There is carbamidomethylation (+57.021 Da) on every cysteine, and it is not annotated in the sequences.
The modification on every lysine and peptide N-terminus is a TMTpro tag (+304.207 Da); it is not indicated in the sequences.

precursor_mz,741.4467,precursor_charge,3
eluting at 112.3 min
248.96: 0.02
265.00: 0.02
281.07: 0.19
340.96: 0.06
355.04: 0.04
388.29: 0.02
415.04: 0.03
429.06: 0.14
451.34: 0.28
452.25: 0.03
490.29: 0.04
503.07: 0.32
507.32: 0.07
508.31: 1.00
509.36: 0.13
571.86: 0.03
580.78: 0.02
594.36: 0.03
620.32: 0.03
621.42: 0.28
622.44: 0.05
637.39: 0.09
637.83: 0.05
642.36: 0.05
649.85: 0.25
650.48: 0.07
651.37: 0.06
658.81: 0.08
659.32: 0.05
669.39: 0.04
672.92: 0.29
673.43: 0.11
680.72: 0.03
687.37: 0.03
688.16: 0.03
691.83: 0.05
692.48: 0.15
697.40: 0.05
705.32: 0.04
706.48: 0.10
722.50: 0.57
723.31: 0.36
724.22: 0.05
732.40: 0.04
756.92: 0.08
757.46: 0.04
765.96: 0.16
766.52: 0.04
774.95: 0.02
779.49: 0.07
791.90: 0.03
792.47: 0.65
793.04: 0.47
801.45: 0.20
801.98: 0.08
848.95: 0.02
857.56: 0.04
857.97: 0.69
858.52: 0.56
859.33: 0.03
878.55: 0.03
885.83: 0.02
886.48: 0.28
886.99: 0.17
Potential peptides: {"AALAEGLTELAVSALGK": 0.90}
Monoisotopic mass: 2221.3179 Da; Backbone bonds with an ion: 7 of 16; Organism: Streptomyces formicae; Residues whose order the peaks leave open: A1-L10
Peak identities:
248.96: 0.02 "?"
265.00: 0.02 "?"
281.07: 0.19 "?"
340.96: 0.06 "?"
355.04: 0.04 "?"
388.29: 0.02 "?"
415.04: 0.03 "?"
429.06: 0.14 "?"
451.34: 0.28 "y1"
452.25: 0.03 "y1 isotope"
490.29: 0.04 "?"
503.07: 0.32 "?"
507.32: 0.07 "?"
508.31: 1.00 "y2"
509.36: 0.13 "y2 isotope"
571.86: 0.03 "?"
580.78: 0.02 "?"
594.36: 0.03 "?"
620.32: 0.03 "?"
621.42: 0.28 "y3"
622.44: 0.05 "y3 isotope"
637.39: 0.09 "b10^2+"
637.83: 0.05 "?"
642.36: 0.05 "?"
649.85: 0.25 "?"
650.48: 0.07 "?"
651.37: 0.06 "?"
658.81: 0.08 "?"
659.32: 0.05 "?"
669.39: 0.04 "?"
672.92: 0.29 "b11^2+"
673.43: 0.11 "?"
680.72: 0.03 "?"
687.37: 0.03 "?"
688.16: 0.03 "?"
691.83: 0.05 "?"
692.48: 0.15 "y4"
697.40: 0.05 "?"
705.32: 0.04 "?"
706.48: 0.10 "?"
722.50: 0.57 "b12^2+"
723.31: 0.36 "?"
724.22: 0.05 "?"
732.40: 0.04 "?"
756.92: 0.08 "b13-18^2+"
757.46: 0.04 "?"
765.96: 0.16 "b13^2+"
766.52: 0.04 "?"
774.95: 0.02 "?"
779.49: 0.07 "y5"
791.90: 0.03 "?"
792.47: 0.65 "b14-18^2+"
793.04: 0.47 "?"
801.45: 0.20 "b14^2+"
801.98: 0.08 "?"
848.95: 0.02 "?"
857.56: 0.04 "?"
857.97: 0.69 "b15^2+"
858.52: 0.56 "?"
859.33: 0.03 "?"
878.55: 0.03 "y6"
885.83: 0.02 "?"
886.48: 0.28 "b16^2+"
886.99: 0.17 "?"

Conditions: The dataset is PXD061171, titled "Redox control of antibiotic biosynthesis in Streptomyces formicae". The biological source of the sample is Streptomyces formicae. Recorded for this sample: material: whole-cell biomass; medium: SFM agar; time: 5 days growth. The protein sample was treated with trypsin for digestion. The measurements used Orbitrap Eclipse as the mass spectrometer and CID for fragmentation. Expect fragment mass errors of up to 0.5 m/z.